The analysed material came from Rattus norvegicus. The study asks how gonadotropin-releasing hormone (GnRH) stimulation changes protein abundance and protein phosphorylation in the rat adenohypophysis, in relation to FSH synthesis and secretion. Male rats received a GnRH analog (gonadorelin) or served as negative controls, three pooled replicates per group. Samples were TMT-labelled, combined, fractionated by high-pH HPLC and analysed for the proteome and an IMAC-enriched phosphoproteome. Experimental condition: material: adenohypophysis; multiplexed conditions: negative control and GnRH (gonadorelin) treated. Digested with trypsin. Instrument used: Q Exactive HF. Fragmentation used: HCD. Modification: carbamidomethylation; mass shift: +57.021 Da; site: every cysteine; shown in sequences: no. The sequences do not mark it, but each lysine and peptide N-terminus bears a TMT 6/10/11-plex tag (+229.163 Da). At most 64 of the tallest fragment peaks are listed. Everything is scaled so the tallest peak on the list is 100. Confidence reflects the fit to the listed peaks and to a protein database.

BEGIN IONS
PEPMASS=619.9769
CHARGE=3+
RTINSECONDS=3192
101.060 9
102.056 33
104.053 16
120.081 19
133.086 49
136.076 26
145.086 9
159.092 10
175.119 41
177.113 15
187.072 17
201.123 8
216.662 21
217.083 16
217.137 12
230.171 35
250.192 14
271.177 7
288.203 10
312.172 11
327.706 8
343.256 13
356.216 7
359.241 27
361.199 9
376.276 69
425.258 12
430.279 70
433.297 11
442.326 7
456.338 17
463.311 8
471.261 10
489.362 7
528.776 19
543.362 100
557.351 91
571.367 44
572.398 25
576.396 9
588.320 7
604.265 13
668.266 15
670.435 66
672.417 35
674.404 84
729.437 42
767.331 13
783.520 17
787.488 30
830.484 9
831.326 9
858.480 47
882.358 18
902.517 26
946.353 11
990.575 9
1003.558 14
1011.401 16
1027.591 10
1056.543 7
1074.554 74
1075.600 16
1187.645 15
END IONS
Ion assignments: y1 +R 175.119, y2 +W 361.199, y4 +CM(ox) 668.266, y5 +Y 831.326, y6 +D 946.353, b2 +VL 442.326, b3 +D 557.351, b4 +I 670.435, b5 +L 783.520, b7 +ED 1027.591, y4-CH4SO 604.265, y5-CH4SO 767.331, y6-CH4SO 882.358, y7-CH4SO 1011.401, int. ILE 356.216, imm(E) 102.056, imm(M) 104.053, imm(Y) 136.076, imm(W) 159.092, intact tag 230.171
Peptide matches: {"VLDILEDYCM(ox)WR": "98%"}
Mods: oxidation on M10 | Calculated mass: 1856.9004 Da | Mass error: +4.6 ppm | Explained intensity: 30% | Bond coverage: 9 of 11 | From protein: SWI/SNF related, matrix associated, actin dependent regulator of chromatin, subfamily a, member 5 (Smarca5, A0A8I5ZQQ5) | Neutral mass: 1856.909 Da | Residues the ladder does not order: V1-L2, C9-M10